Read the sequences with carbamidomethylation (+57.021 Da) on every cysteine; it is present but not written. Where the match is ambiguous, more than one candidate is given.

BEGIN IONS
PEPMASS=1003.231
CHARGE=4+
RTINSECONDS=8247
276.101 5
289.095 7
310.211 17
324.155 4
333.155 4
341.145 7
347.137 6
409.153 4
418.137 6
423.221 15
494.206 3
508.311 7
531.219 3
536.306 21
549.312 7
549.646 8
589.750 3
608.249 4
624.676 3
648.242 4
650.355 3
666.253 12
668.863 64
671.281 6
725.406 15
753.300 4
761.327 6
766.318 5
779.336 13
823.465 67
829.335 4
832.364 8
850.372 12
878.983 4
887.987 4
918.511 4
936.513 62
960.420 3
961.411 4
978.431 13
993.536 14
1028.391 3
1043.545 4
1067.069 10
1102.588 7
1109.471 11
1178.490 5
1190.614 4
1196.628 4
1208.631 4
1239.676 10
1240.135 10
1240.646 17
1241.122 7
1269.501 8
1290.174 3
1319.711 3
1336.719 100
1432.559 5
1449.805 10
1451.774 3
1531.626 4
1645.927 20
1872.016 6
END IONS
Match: TFCQELAQMCYVSGMAFNPEPVLPPVSARPEQVEK
Match probability: 99%
Modified residues: only the fixed ones
Formula: C176H273N45O54S4
Matched intensity: 90%
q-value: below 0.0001
Measured neutral mass: 4008.895 Da
Peaks accounted for: 276.101 int. SGM, 289.095 int. CQ, 310.211 int. PVL, 324.155 int. PEP, 333.155 int. AFN, 341.145 int. NPE, 347.137 int. SGMA, 409.153 b3, 418.137 int. CQE, 423.221 int. PEPV, 531.219 int. CQEL, 536.306 int. PEPVL, 549.312 y15^3, 549.646 y15^3 isotope, 624.676 y17^3, 648.242 b5-H2O, 666.253 b5, 668.863 y12^2, 725.406 y13^2, 761.327 b6-H2O, 779.336 b6, 823.465 y15^2, 832.364 b7-H2O, 850.372 b7, 878.983 y16-H2O^2, 887.987 y16^2, 936.513 y17^2, 960.420 b8-H2O, 961.411 b8-NH3, 978.431 b8, 993.536 y18^2, 1043.545 y9, 1067.069 y19^2, 1102.588 y20^2, 1109.471 b9, 1196.628 y22^2, 1239.676 y11, 1240.135 y23^2, 1240.646 y23^2 isotope, 1269.501 b10, 1336.719 y12, 1432.559 b11, 1449.805 y13, 1531.626 b12, 1645.927 y15, 1872.016 y17

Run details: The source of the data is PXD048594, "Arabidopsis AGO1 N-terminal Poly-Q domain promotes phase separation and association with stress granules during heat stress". organism=Arabidopsis thaliana. Sample conditions: material: seedlings, GFP immunoprecipitate. enzyme=trypsin. MS/MS acquired on Q Exactive Plus.